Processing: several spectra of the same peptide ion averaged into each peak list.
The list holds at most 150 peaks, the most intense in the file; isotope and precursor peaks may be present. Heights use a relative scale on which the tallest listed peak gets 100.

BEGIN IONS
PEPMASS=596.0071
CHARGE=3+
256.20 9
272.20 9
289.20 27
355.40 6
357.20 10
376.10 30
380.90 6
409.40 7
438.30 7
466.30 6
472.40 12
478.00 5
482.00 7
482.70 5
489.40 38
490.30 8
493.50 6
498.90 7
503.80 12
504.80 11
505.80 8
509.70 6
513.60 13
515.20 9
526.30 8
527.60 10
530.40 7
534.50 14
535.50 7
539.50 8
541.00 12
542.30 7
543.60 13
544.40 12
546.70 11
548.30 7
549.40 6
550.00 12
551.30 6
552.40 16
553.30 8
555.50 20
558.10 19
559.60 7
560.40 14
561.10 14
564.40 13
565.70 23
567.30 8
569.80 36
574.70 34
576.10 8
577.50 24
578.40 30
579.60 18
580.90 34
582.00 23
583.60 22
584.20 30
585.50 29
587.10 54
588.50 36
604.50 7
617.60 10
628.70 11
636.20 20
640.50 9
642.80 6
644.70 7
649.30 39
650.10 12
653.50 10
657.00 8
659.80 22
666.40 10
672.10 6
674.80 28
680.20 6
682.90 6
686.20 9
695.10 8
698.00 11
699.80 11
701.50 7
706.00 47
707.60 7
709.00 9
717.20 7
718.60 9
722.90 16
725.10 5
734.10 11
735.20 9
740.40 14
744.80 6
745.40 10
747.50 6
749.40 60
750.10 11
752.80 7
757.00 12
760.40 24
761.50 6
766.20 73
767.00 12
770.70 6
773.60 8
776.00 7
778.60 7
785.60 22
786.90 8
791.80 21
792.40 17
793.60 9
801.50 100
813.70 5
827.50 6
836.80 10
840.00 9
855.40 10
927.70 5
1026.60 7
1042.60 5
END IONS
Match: AIAPLSLSSSVTAVISNR - 0.99
Chemical formula: C77H136N22O26; Theoretical neutral mass: 1784.9996 Da; Intensity explained: 31%; Cleavages seen: 12 of 17; Organism: Schizosaccharomyces pombe; Order not shown by the fragments: A1-I2, P4-L5, N17-R18
Fragment assignments: 256.20 b3, 289.20 y2, 376.10 y3, 466.30 b5, 489.40 y4, 490.30 y4 iso1, 561.10 y11++, 564.40 b12++, 588.50 y5, 617.60 y12++, 649.30 b14++, 666.40 b7, 706.00 b15++, 749.40 b16++, 760.40 y7, 761.50 y7 iso1, 766.20 y15++, 801.50 y16++, 927.70 b10, 1026.60 b11

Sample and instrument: Sample: Schizosaccharomyces pombe. Fragmentation = CID. Expect fragment mass errors of up to 0.5 m/z.